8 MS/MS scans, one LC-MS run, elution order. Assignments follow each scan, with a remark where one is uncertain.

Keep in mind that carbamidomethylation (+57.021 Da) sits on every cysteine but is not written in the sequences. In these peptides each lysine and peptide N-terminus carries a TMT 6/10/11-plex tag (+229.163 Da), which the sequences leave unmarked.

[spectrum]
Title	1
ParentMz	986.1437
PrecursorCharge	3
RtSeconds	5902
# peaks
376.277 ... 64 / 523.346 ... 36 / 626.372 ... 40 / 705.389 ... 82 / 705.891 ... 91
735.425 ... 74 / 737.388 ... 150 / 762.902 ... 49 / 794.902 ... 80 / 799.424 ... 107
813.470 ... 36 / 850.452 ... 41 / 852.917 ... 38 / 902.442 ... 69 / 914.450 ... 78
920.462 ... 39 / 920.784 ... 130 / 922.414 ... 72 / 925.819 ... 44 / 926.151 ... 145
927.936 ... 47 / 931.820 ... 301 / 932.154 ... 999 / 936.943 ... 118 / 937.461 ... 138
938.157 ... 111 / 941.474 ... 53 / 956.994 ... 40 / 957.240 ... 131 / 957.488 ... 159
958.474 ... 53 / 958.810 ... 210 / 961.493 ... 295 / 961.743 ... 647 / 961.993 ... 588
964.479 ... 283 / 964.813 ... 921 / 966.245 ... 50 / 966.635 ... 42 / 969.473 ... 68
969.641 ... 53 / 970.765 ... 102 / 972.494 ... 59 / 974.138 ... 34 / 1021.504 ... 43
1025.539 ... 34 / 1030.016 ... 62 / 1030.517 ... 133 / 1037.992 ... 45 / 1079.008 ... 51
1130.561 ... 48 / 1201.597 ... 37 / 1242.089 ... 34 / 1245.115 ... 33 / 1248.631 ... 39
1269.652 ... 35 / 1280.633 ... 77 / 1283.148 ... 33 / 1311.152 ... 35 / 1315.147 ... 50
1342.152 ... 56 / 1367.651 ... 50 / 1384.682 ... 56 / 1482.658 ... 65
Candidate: SAS(ph)AAAILEEDDSKDDM(ox)EFK at M+1
Confidence: uncertain, 50%
Not ruled out: S(ph)ASAAAILEEDDSKDDM(ox)EFK at M+1 (outside chance, 30%)
Positional isomers that this scan does not fully resolve.
Precursor neutral mass: 2955.409 Da (M+1 peak)
Matched peaks for the leading candidate: 376.277 is y1 | 523.346 is y2 | 799.424 is y4 | 914.450 is y5 | 737.388 is y8 2+ | 794.902 is y9 2+ | 1037.992 is y13 2+ | 1482.658 is b12 | 1079.008 is b16 2+ | 735.425 is y4-CH4SO | 850.452 is y5-CH4SO | 705.389 is y8-CH4SO 2+ | 762.902 is y9-CH4SO 2+ | 1269.652 is b11-H3PO4 | 1384.682 is b12-H3PO4 | 1030.016 is b16-H3PO4 2+ | 964.479 is precursor-CH4SO 3+ | 705.891 is y8-CH4SO 2+ isotope | 964.813 is precursor-CH4SO 3+ isotope | 1030.517 is b16-H3PO4 2+ isotope

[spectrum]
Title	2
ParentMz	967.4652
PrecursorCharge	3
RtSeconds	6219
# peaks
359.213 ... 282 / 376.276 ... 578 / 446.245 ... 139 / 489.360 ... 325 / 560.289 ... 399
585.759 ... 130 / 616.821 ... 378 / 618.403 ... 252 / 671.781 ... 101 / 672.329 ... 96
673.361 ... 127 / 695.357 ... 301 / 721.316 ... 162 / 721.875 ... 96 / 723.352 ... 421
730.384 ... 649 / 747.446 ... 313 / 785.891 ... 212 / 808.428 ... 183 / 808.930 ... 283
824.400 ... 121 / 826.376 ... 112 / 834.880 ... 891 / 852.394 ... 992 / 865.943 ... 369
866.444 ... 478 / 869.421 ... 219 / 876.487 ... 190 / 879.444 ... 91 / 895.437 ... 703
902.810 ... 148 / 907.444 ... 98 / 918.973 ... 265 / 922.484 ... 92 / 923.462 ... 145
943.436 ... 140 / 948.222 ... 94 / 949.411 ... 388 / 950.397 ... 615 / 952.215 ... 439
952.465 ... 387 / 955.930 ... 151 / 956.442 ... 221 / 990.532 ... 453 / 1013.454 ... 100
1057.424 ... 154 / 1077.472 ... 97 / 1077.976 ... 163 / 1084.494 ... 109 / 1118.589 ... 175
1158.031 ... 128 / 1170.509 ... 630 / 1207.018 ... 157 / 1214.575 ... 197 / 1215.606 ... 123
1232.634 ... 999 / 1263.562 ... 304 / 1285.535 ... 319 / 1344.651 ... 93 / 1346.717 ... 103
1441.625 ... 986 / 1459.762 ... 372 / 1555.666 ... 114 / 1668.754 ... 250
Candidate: ACLS(ph)DSNIDGVNINQNEEELK
Confidence: favoured, 70%
Not ruled out: ACLSDS(ph)NIDGVNINQNEEELK (outside chance, 30%)
Positional isomers that this scan does not fully resolve.
Protein match: Uncharacterized protein (PF3D7_0822900, Q8IB63)
Residues: 449-469
Precursor neutral mass: 2899.374 Da
Matched peaks for the leading candidate: 376.276 is y1 | 489.360 is y2 | 618.403 is y3 | 747.446 is y4 | 876.487 is y5 | 990.532 is y6 | 1118.589 is y7 | 1232.634 is y8 | 616.821 is y8 2+ | 673.361 is y9 2+ | 1459.762 is y10 | 730.384 is y10 2+ | 808.428 is y12 2+ | 865.943 is y13 2+ | 922.484 is y14 2+ | 1057.424 is b7 | 1170.509 is b8 | 1285.535 is b9 | 1441.625 is b11 | 1555.666 is b12 | 1668.754 is b13 | 1215.606 is y8-NH3 | 721.875 is y10-NH3 2+ | 808.930 is y12 2+ isotope | 866.444 is y13 2+ isotope

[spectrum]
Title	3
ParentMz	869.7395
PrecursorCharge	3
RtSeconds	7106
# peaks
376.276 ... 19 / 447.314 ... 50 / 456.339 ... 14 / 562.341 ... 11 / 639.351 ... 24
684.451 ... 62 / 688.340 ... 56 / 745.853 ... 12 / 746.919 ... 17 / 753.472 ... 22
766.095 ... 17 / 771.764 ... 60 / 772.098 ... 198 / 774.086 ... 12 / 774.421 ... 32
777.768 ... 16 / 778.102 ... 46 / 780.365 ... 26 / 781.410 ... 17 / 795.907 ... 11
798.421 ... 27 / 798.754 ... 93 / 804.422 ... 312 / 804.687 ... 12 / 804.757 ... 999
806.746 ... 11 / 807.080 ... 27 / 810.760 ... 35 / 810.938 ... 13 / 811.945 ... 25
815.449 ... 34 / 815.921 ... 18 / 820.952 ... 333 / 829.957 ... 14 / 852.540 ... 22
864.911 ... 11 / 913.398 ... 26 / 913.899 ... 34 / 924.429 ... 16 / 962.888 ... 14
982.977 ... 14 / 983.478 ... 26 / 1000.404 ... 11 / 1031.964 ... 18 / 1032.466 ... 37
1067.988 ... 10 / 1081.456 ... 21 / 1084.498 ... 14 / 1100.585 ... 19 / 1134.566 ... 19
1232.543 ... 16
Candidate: IILDS(ph)VS(ph)DKECS(ph)DAK
Confidence: probable, 90%
Protein match: DNA mismatch repair protein (PF3D7_0505500, Q8I447)
Residues: 252-266
Precursor neutral mass: 2606.197 Da
Order not shown by the fragments: I1-I2, L3-D4, S5-S7, K9-S12
Matched peaks: 376.276 is y1 | 447.314 is y2 | 562.341 is y3 | 688.340 is y7 2+ | 745.853 is y8 2+ | 456.339 is b2 | 684.451 is b4 | 1232.543 is b8 | 1000.404 is y6-H2O | 639.351 is y7-H3PO4 2+ | 780.365 is y9-H3PO4 2+ | 913.398 is y11-H3PO4 2+ | 753.472 is b5-H3PO4 | 852.540 is b6-H3PO4 | 1134.566 is b8-H3PO4 | 810.938 is b10-H3PO4 2+ | 1031.964 is b13-H3PO4 2+ | 913.899 is y11-H3PO4 2+ isotope | 1032.466 is b13-H3PO4 2+ isotope

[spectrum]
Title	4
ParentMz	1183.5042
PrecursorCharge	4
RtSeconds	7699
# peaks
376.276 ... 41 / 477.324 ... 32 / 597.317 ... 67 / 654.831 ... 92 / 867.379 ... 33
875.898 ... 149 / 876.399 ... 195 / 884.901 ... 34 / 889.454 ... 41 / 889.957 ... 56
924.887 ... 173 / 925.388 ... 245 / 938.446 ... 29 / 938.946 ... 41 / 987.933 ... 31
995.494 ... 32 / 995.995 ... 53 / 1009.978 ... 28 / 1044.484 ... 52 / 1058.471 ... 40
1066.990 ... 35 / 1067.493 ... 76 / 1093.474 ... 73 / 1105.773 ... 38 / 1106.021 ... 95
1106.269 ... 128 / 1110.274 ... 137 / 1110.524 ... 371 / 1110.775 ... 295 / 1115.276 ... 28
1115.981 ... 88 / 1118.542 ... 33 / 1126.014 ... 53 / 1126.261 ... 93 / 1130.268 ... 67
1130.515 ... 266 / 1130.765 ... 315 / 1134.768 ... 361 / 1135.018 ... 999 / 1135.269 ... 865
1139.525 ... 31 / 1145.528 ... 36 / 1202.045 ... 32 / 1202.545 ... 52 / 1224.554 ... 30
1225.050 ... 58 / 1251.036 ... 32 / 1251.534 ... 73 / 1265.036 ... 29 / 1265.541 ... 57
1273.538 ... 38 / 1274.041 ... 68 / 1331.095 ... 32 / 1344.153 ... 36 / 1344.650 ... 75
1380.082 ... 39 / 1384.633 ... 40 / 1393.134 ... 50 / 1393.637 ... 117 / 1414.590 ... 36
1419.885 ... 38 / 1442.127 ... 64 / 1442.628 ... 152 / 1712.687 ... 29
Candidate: NFLNFRGDDS(ph)EEDGPIDNSNPDS(ph)S(ph)EEEEFKQDK
Confidence: probable, 85%
Protein match: Sodium/hydrogen exchanger (PF3D7_1303500, Q8IET0)
Residues: 1180-1212
Precursor neutral mass: 4729.988 Da
Order not shown by the fragments: N1-D8, S10-E12, G14-I16, N18-N20, P21-D32
Matched peaks: 376.276 is y1 | 1093.474 is y13 2+ | 1251.036 is y16 2+ | 1442.127 is y20 2+ | 597.317 is b8 2+ | 654.831 is b9 2+ | 867.379 is b12 2+ | 924.887 is b13 2+ | 1058.471 is b16 2+ | 1115.981 is b17 2+ | 1273.538 is b20 2+ | 938.446 is y11-H3PO4 2+ | 1044.484 is y13-H3PO4 2+ | 1202.045 is y16-H3PO4 2+ | 1393.134 is y20-H3PO4 2+ | 875.898 is b13-H3PO4 2+ | 1066.990 is b17-H3PO4 2+ | 1224.554 is b20-H3PO4 2+ | 1265.036 is b20-NH3 2+ | 876.399 is b13-H3PO4 2+ isotope | 925.388 is b13 2+ isotope | 938.946 is y11-H3PO4 2+ isotope | 1067.493 is b17-H3PO4 2+ isotope | 1202.545 is y16-H3PO4 2+ isotope | 1225.050 is b20-H3PO4 2+ isotope | 1251.534 is y16 2+ isotope | 1265.541 is b20-NH3 2+ isotope | 1274.041 is b20 2+ isotope | 1393.637 is y20-H3PO4 2+ isotope | 1442.628 is y20 2+ isotope

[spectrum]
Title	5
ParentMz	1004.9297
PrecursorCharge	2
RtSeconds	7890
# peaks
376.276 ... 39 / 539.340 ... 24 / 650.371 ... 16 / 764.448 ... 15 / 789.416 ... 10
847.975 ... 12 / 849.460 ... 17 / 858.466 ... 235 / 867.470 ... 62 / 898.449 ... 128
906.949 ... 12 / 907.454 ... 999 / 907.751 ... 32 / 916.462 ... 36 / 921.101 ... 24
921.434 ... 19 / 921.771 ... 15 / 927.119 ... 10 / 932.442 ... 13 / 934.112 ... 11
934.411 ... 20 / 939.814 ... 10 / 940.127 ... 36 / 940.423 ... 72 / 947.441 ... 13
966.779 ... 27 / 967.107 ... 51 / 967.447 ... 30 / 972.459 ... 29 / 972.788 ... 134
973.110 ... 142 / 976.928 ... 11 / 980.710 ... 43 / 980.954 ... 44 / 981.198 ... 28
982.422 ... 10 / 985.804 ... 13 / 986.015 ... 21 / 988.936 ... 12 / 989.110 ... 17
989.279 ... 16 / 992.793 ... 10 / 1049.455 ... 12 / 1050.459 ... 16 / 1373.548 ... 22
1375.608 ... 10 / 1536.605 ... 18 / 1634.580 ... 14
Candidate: SGYIS(ph)S(ph)YGS(ph)VYK
Confidence: favoured, 70%
Not ruled out: SGYIS(ph)SY(ph)GS(ph)VYK (outside chance, 5%)
Positional isomers that this scan does not fully resolve.
Precursor neutral mass: 2007.845 Da
Matched peaks for the leading candidate: 376.276 is y1 | 539.340 is y2 | 650.371 is b4 | 764.448 is y5-H3PO4 | 1049.455 is b7-H3PO4 | 1050.459 is b7-H3PO4 isotope

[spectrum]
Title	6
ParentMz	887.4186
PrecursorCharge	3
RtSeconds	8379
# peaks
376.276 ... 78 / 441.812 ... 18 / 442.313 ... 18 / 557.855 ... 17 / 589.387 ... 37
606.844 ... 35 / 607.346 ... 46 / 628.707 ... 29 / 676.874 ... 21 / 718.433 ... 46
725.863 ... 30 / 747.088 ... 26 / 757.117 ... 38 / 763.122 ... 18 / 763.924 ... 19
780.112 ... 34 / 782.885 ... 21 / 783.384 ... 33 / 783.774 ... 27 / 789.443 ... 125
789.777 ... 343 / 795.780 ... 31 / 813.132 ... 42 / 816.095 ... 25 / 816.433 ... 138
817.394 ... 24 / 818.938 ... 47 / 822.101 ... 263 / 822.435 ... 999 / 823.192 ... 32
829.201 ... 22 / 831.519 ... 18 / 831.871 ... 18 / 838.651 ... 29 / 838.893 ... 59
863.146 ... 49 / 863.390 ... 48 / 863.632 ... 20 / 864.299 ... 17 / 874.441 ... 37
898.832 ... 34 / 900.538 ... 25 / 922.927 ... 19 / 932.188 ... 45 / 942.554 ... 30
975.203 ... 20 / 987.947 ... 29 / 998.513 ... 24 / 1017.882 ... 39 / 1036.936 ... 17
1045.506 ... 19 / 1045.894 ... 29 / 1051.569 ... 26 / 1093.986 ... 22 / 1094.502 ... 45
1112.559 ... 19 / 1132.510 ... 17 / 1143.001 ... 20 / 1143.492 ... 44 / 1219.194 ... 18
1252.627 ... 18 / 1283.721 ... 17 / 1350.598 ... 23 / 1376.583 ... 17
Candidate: IKLS(ph)S(ph)YGT(ph)NS(ph)IENVK
Confidence: favoured, 75%
Not ruled out: IKLS(ph)SY(ph)GT(ph)NS(ph)IENVK (outside chance, 10%)
Positional isomers that this scan does not fully resolve.
Protein match: Uncharacterized protein (PF3D7_1312800, Q8IEJ4)
Residues: 194-208
Precursor neutral mass: 2659.234 Da
Matched peaks for the leading candidate: 376.276 is y1 | 589.387 is y3 | 718.433 is y4 | 831.519 is y5 | 998.513 is y6 | 1112.559 is y7 | 1350.598 is y9 | 831.871 is b9 2+ | 1143.001 is b14 2+ | 900.538 is y6-H3PO4 | 1252.627 is y9-H3PO4 | 441.812 is b4-H3PO4 2+ | 606.844 is b6-H3PO4 2+ | 725.863 is b8-H3PO4 2+ | 782.885 is b9-H3PO4 2+ | 922.927 is b11-H3PO4 2+ | 442.313 is b4-H3PO4 2+ isotope | 607.346 is b6-H3PO4 2+ isotope | 783.384 is b9-H3PO4 2+ isotope

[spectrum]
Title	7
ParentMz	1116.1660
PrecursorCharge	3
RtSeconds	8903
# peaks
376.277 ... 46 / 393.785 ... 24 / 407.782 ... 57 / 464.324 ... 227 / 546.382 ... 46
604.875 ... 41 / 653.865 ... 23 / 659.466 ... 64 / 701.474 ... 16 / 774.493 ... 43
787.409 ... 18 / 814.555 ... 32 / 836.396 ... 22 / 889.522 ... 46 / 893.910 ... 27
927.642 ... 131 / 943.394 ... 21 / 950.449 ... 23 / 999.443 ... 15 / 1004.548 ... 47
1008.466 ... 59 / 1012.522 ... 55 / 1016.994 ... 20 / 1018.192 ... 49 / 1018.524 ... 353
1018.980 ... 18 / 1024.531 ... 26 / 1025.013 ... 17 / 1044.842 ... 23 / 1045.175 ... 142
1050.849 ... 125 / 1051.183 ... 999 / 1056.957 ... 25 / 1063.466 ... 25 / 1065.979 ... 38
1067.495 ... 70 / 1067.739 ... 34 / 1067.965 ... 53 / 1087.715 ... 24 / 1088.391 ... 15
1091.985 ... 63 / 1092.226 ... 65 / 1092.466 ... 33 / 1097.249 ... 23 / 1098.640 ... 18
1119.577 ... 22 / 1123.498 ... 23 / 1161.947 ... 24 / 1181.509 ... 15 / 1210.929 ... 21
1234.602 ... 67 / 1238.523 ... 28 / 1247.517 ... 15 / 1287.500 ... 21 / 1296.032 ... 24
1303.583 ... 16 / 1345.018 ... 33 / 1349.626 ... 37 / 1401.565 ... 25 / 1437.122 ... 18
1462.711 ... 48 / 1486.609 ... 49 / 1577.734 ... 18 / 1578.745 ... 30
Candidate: KNILPS(ph)DS(ph)S(ph)EDLDDDDDDLGLK
Confidence: probable, 95%
Protein match: Transcription initiation factor IIF subunit alpha (PF3D7_1447200, Q8IL00)
Residues: 189-210
Precursor neutral mass: 3345.476 Da
Order not shown by the fragments: K1-N2, P5-D7, S8-E10, G20-L21
Matched peaks: 376.277 is y1 | 546.382 is y3 | 659.466 is y4 | 774.493 is y5 | 889.522 is y6 | 1004.548 is y7 | 1119.577 is y8 | 1234.602 is y9 | 1349.626 is y10 | 1462.711 is y11 | 1577.734 is y12 | 701.474 is b2 | 814.555 is b3 | 407.782 is b3 2+ | 927.642 is b4 | 464.324 is b4 2+ | 653.865 is b7 2+ | 999.443 is b12 2+ | 1056.957 is b13 2+ | 604.875 is b7-H3PO4 2+ | 836.396 is b10-H3PO4 2+ | 893.910 is b11-H3PO4 2+ | 950.449 is b12-H3PO4 2+ | 1437.122 is b21-H3PO4 2+ | 1578.745 is y12 isotope

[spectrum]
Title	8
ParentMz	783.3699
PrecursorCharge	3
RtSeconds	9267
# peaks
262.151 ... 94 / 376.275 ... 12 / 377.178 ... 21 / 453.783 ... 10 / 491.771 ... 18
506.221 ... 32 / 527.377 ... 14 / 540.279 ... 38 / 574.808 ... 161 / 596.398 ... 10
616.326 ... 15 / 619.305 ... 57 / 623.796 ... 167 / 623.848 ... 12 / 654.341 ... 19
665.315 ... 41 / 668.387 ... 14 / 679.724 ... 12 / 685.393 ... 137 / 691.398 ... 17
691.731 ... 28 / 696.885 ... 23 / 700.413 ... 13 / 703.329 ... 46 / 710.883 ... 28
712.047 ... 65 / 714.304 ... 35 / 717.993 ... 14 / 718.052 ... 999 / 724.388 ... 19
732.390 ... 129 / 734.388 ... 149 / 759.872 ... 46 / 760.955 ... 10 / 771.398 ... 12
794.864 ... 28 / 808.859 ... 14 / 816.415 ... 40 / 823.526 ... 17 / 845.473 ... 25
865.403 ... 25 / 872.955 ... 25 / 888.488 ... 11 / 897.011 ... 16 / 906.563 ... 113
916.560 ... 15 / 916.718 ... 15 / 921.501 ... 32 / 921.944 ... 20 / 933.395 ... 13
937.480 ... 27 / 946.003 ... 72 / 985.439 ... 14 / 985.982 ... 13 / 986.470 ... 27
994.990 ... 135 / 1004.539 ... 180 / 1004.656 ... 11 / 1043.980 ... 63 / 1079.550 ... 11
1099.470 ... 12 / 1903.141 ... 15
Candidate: IAIS(ph)NIT(ph)PS(ph)HILLEDSR
Confidence: secure, 98%
Protein match: Protein phosphatase PPM12, putative (PF3D7_0704800, Q8IC22)
Residues: 491-507
Precursor neutral mass: 2347.088 Da
Order not shown by the fragments: I1-I3, S4-I6, P8-S9, S16-R17
Matched peaks: 262.151 is y2 | 377.178 is y3 | 506.221 is y4 | 619.305 is y5 | 732.390 is y6 | 845.473 is y7 | 491.771 is y8 2+ | 623.796 is y10 2+ | 714.304 is y11 2+ | 527.377 is b3 | 921.501 is b6 | 808.859 is b11 2+ | 865.403 is b12 2+ | 921.944 is b13 2+ | 986.470 is b14 2+ | 1043.980 is b15 2+ | 574.808 is y10-H3PO4 2+ | 665.315 is y11-H3PO4 2+ | 596.398 is b4-H3PO4 | 823.526 is b6-H3PO4 | 1004.539 is b7-H3PO4 | 703.329 is b10-H3PO4 2+ | 759.872 is b11-H3PO4 2+ | 816.415 is b12-H3PO4 2+ | 872.955 is b13-H3PO4 2+ | 937.480 is b14-H3PO4 2+ | 994.990 is b15-H3PO4 2+

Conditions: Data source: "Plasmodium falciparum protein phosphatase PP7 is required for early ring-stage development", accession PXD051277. Species: Plasmodium falciparum 3D7. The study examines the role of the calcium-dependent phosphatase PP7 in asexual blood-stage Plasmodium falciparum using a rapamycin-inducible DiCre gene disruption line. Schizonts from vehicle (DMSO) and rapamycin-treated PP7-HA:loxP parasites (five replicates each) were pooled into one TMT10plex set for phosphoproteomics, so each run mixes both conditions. The sample: strain: 3D7 DiCre PP7-HA:loxP; material: schizonts (saponin-lysed parasite pellet); medium: RPMI 1640 with Albumax II in human erythrocytes; extract: SMOAC phosphopeptide enrichment, basic reversed-phase fractionation; tmt channels: vehicle (DMSO) vs rapamycin-induced PP7 disruption, 5 each; fraction: fraction 4. Protein cleavage by trypsin. Which instrument and fragmentation? Orbitrap Eclipse and CID.